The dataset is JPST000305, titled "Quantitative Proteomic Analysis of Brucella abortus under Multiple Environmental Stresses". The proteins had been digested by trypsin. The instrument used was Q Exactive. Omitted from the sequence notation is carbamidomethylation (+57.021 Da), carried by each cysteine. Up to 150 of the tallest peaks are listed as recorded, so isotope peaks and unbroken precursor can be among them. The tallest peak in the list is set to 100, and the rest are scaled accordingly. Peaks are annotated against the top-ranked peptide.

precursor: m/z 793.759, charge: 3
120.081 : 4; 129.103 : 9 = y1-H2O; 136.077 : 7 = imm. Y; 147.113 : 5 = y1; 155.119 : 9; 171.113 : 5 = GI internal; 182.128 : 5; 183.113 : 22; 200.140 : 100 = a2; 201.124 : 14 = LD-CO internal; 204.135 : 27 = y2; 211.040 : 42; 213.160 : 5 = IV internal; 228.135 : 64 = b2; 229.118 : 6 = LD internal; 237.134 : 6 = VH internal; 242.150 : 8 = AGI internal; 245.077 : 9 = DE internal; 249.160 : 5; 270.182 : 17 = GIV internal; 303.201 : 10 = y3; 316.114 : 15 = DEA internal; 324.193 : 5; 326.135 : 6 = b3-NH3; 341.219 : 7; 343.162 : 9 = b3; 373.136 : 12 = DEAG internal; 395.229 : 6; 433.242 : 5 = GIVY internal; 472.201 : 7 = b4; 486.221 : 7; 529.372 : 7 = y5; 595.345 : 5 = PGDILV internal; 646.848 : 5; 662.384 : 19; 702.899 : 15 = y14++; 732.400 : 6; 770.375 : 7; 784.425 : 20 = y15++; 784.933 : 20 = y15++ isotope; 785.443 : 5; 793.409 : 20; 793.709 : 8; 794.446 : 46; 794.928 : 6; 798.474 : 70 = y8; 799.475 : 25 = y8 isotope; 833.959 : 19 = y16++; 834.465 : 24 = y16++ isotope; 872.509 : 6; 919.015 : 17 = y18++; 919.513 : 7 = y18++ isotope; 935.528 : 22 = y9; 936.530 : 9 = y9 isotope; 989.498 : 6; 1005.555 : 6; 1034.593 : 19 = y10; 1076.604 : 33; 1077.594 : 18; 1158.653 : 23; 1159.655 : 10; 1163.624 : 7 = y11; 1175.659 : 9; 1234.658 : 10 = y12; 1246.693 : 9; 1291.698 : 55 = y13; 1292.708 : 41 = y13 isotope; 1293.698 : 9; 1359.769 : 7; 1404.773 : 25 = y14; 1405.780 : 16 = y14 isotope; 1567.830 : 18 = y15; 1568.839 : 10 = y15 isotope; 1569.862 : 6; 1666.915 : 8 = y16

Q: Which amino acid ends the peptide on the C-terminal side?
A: K = lysine.

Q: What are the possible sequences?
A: {"NLDEAGIVYIGAEVHPGDILVGK": "99%"}
Likely also present: QVLAVAETLPVFATK, charge 2, m/z 793.96; its peaks: 341.219: b3, 662.384: y6, 1005.555: y9, 1175.659: y11, 1246.693: y12